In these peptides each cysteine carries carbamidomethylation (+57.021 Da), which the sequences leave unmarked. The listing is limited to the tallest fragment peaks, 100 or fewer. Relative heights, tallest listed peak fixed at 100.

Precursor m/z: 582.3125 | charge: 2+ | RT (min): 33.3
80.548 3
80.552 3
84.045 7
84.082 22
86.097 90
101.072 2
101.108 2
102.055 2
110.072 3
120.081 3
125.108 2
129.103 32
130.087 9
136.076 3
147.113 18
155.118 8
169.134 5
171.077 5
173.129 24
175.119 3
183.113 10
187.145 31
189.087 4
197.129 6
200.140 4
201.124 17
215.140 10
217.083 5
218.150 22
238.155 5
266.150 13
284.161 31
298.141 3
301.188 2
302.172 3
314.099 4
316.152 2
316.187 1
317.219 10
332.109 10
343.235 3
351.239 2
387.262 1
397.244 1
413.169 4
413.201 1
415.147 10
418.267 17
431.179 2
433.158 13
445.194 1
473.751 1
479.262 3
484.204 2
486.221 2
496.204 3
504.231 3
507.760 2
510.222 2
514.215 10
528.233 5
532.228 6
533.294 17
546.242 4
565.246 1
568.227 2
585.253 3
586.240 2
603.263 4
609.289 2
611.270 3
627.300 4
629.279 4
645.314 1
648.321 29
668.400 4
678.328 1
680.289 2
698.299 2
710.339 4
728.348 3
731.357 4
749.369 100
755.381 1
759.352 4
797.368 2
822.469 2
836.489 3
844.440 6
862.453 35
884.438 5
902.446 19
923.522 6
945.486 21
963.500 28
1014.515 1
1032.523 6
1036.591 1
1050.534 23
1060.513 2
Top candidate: LSTLTDDTVAK (prob. 0.99)
Modified residues: none | Chemical formula: C49H86N12O20 | Mass error: +2.0 ppm | Explained intensity: 76% | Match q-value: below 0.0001 | Order taken from the database: none
Peak annotations: 84.08 = immonium K-NH3, 86.10 = immonium L/I, 101.11 = immonium K, 129.10 = y1-H2O, 130.09 = y1-NH3, 147.11 = y1, 171.08 = internal ST-H2O, 173.13 = a2, 183.11 = b2-H2O, 187.15 = internal TL-CO, 189.09 = internal ST, 197.13 = internal TL-H2O, 200.14 = y2-H2O, 201.12 = b2, 215.14 = internal TL, 217.08 = internal TD, 218.15 = y2, 284.16 = b3-H2O, 302.17 = b3, 314.10 = internal TDD-H2O, 316.15 = y6-NH3++, 316.19 = internal TLT, 317.22 = y3, 332.11 = internal TDD, 397.24 = b4-H2O, 418.27 = y4, 431.18 = internal DDTV, 433.16 = internal TDDT, 445.19 = internal LTDD, 533.29 = y5, 648.32 = y6, 728.35 = b7-H2O, 731.36 = y7-H2O, 749.37 = y7, 844.44 = y8-H2O, 862.45 = y8, 945.49 = y9-H2O, 963.50 = y9, 1032.52 = y10-H2O, 1050.53 = y10

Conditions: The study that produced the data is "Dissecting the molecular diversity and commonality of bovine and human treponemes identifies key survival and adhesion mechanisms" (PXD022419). Digestion of the proteins employed trypsin. Mass spectrometer used: Q Exactive.